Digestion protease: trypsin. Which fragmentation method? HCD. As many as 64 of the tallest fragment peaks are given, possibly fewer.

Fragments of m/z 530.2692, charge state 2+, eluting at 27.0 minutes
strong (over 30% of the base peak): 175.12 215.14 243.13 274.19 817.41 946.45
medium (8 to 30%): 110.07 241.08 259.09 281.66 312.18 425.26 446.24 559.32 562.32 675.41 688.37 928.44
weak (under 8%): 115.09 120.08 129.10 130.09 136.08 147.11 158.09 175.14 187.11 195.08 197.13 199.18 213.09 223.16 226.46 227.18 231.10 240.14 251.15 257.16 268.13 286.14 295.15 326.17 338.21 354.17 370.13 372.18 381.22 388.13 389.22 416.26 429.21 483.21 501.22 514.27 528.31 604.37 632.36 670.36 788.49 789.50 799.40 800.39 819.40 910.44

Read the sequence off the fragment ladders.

For the precursor at m/z 530.2692 in charge state 2+, the neutral mass is 1058.524 Da.

y-ion ladder, read starting at the C-terminus, from H2O plus a proton (19.018):
y1 175.12: +156.10 = R
y2 274.19: +99.07 = V
y3 389.22: +115.03 = D
y4 446.24: +57.02 = G
y5 559.32: +113.08 = L/I
y6 688.37: +129.05 = E
y7 817.41: +129.04 = E
y8 946.45: +129.04 = E
The last y ion falls 113.08 short of MH+, which corresponds to L/I

b series (read from the N-terminus; start 1.007, a proton):
b2 243.13: +242.12 = perhaps E + L/I, or K + N (order unknown)
b3 372.18: +129.05 = E
b4 501.22: +129.04 = E

We match the spectrum to IEEELGDVR, calculated mass 1058.524 Da. These steps cannot tell L from I.

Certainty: 0.99
Matched peaks: y1-NH3 158.09 | y1 175.12 | a2 215.14 | int(EE-CO) 231.10 | int(EE-H2O) 241.08 | b2 243.13 | y2-NH3 257.16 | int(EE) 259.09 | y2 274.19 | b3-H2O 354.17 | int(EEE-H2O) 370.13 | b3 372.18 | int(EEE) 388.13 | y3 389.22 | y4-NH3 429.21 | y4 446.24 | b4-H2O 483.21 | b4 501.22 | y5 559.32 | y6-H2O 670.36 | y6 688.37 | y7-H2O 799.40 | y7-NH3 800.39 | y7 817.41 | y8-H2O 928.44 | y8 946.45